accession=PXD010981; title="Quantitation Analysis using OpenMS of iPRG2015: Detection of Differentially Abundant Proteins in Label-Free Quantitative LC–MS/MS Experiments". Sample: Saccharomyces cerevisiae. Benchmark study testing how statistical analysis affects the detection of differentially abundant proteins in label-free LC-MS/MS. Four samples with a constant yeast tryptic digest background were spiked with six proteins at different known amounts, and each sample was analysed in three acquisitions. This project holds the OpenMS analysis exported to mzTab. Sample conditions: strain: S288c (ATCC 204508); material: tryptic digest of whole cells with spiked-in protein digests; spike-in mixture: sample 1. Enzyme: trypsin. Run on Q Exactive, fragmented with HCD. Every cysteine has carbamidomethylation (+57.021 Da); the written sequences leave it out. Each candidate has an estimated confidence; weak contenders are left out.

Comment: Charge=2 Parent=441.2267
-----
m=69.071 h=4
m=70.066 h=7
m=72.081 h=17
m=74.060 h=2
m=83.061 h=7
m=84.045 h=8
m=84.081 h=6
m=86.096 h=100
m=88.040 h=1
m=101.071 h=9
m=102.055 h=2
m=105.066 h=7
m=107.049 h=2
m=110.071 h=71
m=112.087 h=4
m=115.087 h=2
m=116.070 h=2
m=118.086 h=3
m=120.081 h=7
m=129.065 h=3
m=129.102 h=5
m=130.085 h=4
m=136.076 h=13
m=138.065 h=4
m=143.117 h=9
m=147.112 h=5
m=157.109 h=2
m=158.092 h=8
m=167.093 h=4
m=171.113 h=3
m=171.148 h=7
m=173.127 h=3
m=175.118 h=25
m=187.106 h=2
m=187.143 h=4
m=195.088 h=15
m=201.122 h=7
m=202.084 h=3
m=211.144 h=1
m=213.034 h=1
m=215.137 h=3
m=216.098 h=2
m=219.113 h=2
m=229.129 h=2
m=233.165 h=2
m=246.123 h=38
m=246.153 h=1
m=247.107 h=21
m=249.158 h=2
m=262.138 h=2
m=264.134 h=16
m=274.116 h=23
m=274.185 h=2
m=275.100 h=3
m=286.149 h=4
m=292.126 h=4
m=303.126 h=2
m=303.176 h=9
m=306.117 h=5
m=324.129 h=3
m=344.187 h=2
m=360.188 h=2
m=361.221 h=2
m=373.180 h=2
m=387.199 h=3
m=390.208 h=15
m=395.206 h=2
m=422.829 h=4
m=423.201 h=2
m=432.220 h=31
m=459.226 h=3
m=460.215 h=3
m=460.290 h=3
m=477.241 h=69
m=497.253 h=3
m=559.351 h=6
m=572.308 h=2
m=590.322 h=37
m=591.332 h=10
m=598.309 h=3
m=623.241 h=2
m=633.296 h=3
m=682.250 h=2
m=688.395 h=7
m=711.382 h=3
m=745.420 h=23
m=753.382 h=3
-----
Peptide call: QYISSGAR
Estimated probability: 99%
Modifications: none
Chemical formula: C37H60N12O13
Calculated mass: 880.4403 Da
Precursor mass error: -1.6 ppm
Share of listed intensity explained: 53%
Cleavages seen: 7 of 7
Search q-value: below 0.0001
Measured neutral mass: 880.439 Da
Peaks accounted for: 84.045 -> immonium Q-NH3, 86.096 -> immonium L/I, 101.071 -> a1, 112.087 -> immonium R-NH3, 129.065 -> GA internal, 136.076 -> immonium Y, 157.109 -> y1-H2O, 158.092 -> y1-NH3, 173.127 -> IS-CO internal, 175.118 -> y1, 201.122 -> IS internal, 216.098 -> SGA internal, 229.129 -> y2-NH3, 246.153 -> y2, 264.134 -> a2, 274.116 -> b2-H2O, 275.100 -> b2-NH3, 286.149 -> y3-NH3, 292.126 -> b2, 303.126 -> SSGA internal, 303.176 -> y3, 373.180 -> y4-NH3, 387.199 -> b3-H2O, 390.208 -> y4, 432.220 -> precursor-H2O++, 459.226 -> y5-H2O, 460.215 -> y5-NH3, 477.241 -> y5, 572.308 -> y6-H2O, 590.322 -> y6, 753.382 -> y7
Looks chimeric with: HGEVVSVR (2+), giving 195.088 -> b2, 274.185 -> y2, 324.129 -> b3, 559.351 -> y5, 688.395 -> y6, 745.420 -> y7